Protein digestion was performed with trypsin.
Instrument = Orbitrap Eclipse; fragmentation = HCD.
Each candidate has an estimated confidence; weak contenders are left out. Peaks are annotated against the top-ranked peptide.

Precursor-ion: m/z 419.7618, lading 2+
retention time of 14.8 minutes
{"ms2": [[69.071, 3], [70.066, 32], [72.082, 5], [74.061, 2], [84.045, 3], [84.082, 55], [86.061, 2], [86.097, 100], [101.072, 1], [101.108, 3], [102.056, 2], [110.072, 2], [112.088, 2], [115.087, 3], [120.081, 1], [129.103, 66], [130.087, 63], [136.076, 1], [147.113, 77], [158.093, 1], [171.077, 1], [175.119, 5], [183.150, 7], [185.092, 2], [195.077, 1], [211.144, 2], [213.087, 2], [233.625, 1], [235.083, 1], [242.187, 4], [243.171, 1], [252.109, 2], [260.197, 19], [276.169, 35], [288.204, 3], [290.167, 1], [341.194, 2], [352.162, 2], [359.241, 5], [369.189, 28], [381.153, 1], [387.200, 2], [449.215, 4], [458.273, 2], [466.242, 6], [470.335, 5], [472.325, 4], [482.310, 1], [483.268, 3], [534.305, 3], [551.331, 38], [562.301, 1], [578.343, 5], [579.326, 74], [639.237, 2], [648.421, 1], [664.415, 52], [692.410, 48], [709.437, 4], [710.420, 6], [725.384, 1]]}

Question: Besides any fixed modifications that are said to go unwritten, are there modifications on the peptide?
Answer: Yes. Reportable: cyclisation to pyroglutamate on the N-terminus.

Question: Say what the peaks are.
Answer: 86.097 immonium L/I, 147.113 y1, 579.326 b5, 129.103 y1-H2O, 130.087 y1-NH3, 84.082 immonium K-NH3, 664.415 a6, 692.410 b6, 551.331 a5, 70.066 immonium P, 369.189 b3, 260.197 y2, 183.150 int. PI-CO, 466.242 b4, 470.335 y4, 242.187 y2-H2O, 449.215 b4-NH3, 101.108 immonium K, 84.045 a1, 213.087 b2, 352.162 b3-NH3, 74.061 immonium T, 185.092 a2, 211.144 int. PI, 112.088 immonium R-NH3, 341.194 a3, 562.301 b5-NH3, 233.625 b4²⁺, 290.167 b5²⁺, 195.077 b2-H2O, 101.072 immonium Q, 243.171 y2-NH3

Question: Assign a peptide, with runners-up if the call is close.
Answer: (pyro)-QTRPILK
Confidence: secure

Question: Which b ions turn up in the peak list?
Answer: b2, b3, b4, b5 and b6.

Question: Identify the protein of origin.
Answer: Keratin, type I cytoskeletal 16 (KRT16, P08779), residues 454 to 460.

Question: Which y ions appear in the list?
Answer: y1, y2 and y4.

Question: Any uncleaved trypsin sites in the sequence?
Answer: Count: 0.